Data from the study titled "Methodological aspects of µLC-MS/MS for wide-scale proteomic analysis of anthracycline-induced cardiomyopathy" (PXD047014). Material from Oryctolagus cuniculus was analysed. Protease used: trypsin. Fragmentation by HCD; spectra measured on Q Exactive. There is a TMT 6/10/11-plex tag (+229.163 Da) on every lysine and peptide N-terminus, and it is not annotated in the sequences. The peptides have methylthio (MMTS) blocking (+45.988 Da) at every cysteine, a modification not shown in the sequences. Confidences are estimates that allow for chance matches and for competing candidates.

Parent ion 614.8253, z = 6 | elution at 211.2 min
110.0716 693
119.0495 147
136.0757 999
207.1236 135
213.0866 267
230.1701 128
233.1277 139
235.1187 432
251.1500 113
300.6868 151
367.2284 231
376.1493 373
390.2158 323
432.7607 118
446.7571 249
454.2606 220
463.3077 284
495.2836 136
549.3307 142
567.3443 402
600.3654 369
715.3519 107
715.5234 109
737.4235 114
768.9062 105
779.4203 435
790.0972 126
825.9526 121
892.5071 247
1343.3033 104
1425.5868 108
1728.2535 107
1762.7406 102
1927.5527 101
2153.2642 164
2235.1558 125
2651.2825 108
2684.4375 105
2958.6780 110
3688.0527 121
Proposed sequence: HSLPDLPYDYGALEPHINAQIMELHHSK
Confidence: probable
Modified residues: only the fixed ones; Molecular formula: C161[13C]8H257N41[15N]2O47S; Calculated monoisotopic mass: 3682.8972 Da; Precursor mass error: +3.0 ppm; Bond coverage: 10 of 27; Protein: Superoxide dismutase [Mn], mitochondrial (SOD2, P41982); Location: 7-34; Taxon: Oryctolagus cuniculus; Residues whose order the peaks leave open: P4-D5, Y8-I17, N18-L24, S27-K28
Peak assignments: [(110.07, "H immonium"), (136.08, "Y immonium"), (207.12, "internal-PH-CO"), (213.09, "internal-PD"), (230.17, "tag ion"), (235.12, "internal-PH"), (251.15, "internal-HI"), (300.69, "y3 2+"), (367.23, "b1"), (376.15, "internal-PYD"), (390.22, "b5 2+"), (446.76, "b6 2+"), (454.26, "b2"), (463.31, "y2"), (495.28, "b7 2+"), (549.33, "b3-H2O"), (567.34, "b3"), (600.37, "y3"), (737.42, "y4"), (768.91, "y11 2+"), (779.42, "b5"), (892.51, "b6")]